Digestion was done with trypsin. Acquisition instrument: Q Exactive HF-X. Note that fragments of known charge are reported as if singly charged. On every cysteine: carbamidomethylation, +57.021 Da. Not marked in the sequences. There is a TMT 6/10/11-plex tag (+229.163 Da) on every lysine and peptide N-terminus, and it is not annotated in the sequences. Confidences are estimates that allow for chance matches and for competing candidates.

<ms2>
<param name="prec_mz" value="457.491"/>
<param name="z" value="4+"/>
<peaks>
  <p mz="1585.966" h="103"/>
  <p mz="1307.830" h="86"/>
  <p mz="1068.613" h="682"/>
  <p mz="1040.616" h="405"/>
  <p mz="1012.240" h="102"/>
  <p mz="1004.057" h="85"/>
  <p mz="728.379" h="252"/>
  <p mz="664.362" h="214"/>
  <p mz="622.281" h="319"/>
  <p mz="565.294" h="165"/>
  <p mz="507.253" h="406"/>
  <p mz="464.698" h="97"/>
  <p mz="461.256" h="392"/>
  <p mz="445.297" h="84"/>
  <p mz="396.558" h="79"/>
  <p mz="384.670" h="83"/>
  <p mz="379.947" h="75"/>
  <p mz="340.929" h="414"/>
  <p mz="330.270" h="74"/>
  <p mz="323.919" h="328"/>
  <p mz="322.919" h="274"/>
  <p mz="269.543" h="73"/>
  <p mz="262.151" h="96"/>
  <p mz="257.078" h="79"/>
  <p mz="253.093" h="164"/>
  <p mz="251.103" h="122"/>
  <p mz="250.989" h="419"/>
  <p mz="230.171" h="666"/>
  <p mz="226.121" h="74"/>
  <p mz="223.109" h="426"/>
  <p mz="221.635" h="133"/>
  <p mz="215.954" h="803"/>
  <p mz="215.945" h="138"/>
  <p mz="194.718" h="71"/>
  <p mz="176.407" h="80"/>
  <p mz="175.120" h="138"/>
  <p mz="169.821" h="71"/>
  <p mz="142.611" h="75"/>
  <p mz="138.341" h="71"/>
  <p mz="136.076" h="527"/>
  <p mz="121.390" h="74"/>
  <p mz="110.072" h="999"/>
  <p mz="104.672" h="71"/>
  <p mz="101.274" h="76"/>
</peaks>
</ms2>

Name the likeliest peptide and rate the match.
GSSYSKHDSSASR 99%

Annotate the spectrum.
110.072 = Imm-H, 1068.613 = b6+, 230.171 = whole tag, 136.076 = Imm-Y, 507.253 = y5+, 1040.616 = a6+, 461.256 = b3+, 622.281 = y6+, 175.120 = y1+, 262.151 = y2+

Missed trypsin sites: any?
Missed cleavages: 1; C-terminal to K6.

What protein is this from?
Histone-lysine N-methyltransferase SETD2 (SETD2, Q9BYW2), residues 542 to 554.

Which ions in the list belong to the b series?
b3 and b6.